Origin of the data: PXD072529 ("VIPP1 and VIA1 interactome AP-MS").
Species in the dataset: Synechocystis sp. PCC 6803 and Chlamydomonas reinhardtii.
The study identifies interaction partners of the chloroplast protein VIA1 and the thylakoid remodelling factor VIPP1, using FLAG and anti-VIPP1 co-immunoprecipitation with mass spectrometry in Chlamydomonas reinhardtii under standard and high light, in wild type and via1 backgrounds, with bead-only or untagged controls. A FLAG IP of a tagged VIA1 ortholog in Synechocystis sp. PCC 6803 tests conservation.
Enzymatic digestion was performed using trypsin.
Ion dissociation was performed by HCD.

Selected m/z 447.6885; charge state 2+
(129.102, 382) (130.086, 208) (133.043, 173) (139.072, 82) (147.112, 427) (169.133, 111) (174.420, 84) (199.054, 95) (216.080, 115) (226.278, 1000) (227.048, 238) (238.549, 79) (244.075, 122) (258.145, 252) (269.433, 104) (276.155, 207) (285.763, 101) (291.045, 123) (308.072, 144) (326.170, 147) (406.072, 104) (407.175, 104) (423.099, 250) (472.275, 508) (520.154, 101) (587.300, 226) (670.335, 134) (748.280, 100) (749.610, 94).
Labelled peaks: 147.112 [y1+ +K]; 276.155 [y2+ +E]; 472.275 [y4+ +PV]; 587.300 [y5+ +D]; 308.072 [b2+ +C[Carbamidomethyl]M[Oxidation]]; 423.099 [b3+ +D]; 520.154 [b4+ +P]; 129.102 [y1-H2O+]; 130.086 [y1-NH3+]; 258.145 [y2-H2O+]; 670.335 [y6-CH4SO+]; 244.075 [b2-CH4SO+]; 133.043 [a1+]; 326.170 [PVE internal]
Suggested sequence: C[Carbamidomethyl]M[Oxidation]DPVEK
Assignment confidence: 99%
Theoretical neutral mass: 893.3623 Da | Explained intensity: 56% | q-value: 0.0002 | Observed mass: 893.362 Da | Order not fixed by the main ion series: C1-M2